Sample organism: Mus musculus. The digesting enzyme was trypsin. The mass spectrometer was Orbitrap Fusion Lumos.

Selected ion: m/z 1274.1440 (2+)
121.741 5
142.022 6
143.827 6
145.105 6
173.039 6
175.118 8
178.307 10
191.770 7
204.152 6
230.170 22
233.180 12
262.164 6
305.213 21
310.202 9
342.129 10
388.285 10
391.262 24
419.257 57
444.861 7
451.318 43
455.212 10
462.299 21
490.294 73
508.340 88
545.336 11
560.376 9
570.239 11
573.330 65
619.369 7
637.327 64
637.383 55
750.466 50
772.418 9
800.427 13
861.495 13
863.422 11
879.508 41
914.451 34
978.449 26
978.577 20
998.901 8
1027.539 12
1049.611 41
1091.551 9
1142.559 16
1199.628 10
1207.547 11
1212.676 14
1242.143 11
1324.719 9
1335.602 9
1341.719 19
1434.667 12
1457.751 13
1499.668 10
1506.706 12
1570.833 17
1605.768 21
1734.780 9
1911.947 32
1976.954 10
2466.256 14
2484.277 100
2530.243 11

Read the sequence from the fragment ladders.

Converting the precursor at m/z 1274.1440 (2+) to neutral mass gives 2546.273 Da.

y ions, from the C-terminus, starting at water plus a proton (19.018):
y1 451.318: +432.300 = K(+304.21)
y2 508.340: +57.022 = G
y3 637.383: +129.043 = E
y4 750.466: +113.083 = L/I
y5 879.508: +129.042 = E
y6 978.577: +99.069 = V
y7 1049.611: +71.034 = A
y8 1212.676: +163.065 = Y
y9 1341.719: +129.043 = E
MH+ minus the last y ion: 1205.56 = a gap (residues unknown)

b ladder as read from the N-terminus, with a proton (1.007) as the base:
b1 419.257: +418.250 = N with the terminal +304.21
b2 490.294: +71.037 = A
b3 637.327: +147.033 = M(+15.99)
b5 863.422: +226.095 = tentatively E + P, order unknown
b6 978.449: +115.027 = D
b 1335.602: +357.153 = a gap (residues unknown)

Given the precursor mass, the b ion at 978.449 and the y ion at 1341.719 break bonds that are 228.12 apart: tentatively D + L/I, or E + V, order unknown

Together the steps give (tmtpro)-NAM(ox)[226.095]D[228.12]EYAVELEGK(tmtpro), with each open stretch written as its mass. Each L may be isoleucine.

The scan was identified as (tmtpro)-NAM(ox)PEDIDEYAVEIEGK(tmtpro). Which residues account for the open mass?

PE weighs 226.095, for the gap of 226.095.
ID weighs 228.111, for the gap of 228.12.
The peptide's calculated mass is 2546.271 Da.

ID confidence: 0.99
Marked peaks:
- 305.213: intact tag
- 342.129: int PED
- 391.262: a1
- 419.257: b1
- 451.318: y1
- 455.212: int PEDI
- 462.299: a2
- 490.294: b2
- 508.340: y2
- 570.239: int PEDID
- 573.330: b3-CH4SO
- 619.369: y3-H2O
- 637.327: b3
- 637.383: y3
- 750.466: y4
- 861.495: y5-H2O
- 863.422: b5
- 879.508: y5
- 914.451: b6-CH4SO
- 978.449: b6
- 978.577: y6
- 1027.539: b7-CH4SO
- 1049.611: y7
- 1142.559: b8-CH4SO
- 1212.676: y8
- 1242.143: parent-CH4SO 2+
- 1335.602: b9
- 1341.719: y9
- 1434.667: b10-CH4SO